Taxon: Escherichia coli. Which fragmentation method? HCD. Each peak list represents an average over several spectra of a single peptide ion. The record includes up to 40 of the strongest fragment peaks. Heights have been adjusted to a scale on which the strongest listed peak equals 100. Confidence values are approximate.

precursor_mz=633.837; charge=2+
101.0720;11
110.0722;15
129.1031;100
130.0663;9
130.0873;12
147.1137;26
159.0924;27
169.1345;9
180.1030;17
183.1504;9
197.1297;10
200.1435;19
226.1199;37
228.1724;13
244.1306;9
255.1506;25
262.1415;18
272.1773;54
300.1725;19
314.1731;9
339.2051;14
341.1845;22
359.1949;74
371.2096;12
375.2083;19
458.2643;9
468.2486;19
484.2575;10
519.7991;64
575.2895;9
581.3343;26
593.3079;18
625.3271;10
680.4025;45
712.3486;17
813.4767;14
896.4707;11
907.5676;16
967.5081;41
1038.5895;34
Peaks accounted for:
y1+	147.11
y3+	375.21
y5+	575.29
y6+	712.35
y8+	896.47
y9+	967.51
y9++	484.26
b2+	300.17
b3+	371.21
y1-H2O+	129.10
y1-NH3+	130.09
a2+	272.18
prec-NH3++	625.33
Imm-H	110.07
Imm-W	159.09
Best hit: WLAAIHAEPMK
Est. probability: 99%
Formula: C59H91N15O14S
From protein: Protein translocase subunit SecD (secD, P0AG90)
Order taken from the database: W1-L2, A4-I5, A7-E8, P9-M10